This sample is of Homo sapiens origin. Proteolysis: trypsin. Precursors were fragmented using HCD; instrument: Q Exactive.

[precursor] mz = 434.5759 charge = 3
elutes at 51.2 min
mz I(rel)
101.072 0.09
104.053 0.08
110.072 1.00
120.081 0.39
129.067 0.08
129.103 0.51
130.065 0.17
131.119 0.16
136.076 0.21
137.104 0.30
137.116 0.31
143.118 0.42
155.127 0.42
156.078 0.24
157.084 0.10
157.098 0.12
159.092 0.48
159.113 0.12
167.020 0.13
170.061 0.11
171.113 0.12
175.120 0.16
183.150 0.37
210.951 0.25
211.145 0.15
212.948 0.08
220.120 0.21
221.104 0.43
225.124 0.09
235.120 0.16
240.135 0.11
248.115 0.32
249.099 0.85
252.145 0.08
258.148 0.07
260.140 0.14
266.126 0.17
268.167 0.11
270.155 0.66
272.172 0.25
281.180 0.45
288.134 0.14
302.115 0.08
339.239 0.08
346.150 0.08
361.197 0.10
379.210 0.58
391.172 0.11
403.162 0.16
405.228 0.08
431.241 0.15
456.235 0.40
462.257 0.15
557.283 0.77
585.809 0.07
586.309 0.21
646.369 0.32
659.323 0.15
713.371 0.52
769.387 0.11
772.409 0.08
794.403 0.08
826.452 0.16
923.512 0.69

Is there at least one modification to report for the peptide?
Yes, the peptide carries a heavy SILAC label on K11.

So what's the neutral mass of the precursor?
Take the m/z, subtract 1.00728, multiply what remains by 3, and you get 1300.706 Da.

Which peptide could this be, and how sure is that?
1. LQHPLGVTWDK(+8) | 99%

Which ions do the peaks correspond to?
101.07 immonium Q | 110.07 immonium H | 129.10 int. GV-CO | 137.12 y1-H2O | 143.12 int. LG-CO | 155.13 y1 | 157.10 int. GV | 159.09 immonium W | 171.11 int. LG | 183.15 int. PL-CO | 211.15 int. PL | 225.12 b2-NH3 | 235.12 int. HP | 240.14 int. GVT-H2O | 252.15 y2-H2O | 258.15 int. GVT | 260.14 int. TW-CO | 266.13 int. QH | 268.17 int. PLG | 270.16 y2 | 288.13 int. TW | 302.12 int. WD | 361.20 b3-H2O | 379.21 b3 | 403.16 int. TWD | 405.23 int. HPLG | 456.24 y3 | 462.26 y8++ | 557.28 y4 | 585.81 y10-H2O++ | 586.31 y10-NH3++ | 646.37 b6 | 713.37 y6 | 826.45 y7 | 923.51 y8

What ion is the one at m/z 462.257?
The ion at m/z 462.257 is y8++, corresponding to the last 8 residues (PLGVTWDK), charge 2+.

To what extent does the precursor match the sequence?
theoretical_mz=434.5746; error=+3.0 ppm.

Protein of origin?
NHL repeat-containing protein 2 (NHLRC2, Q8NBF2), residues 474 to 484.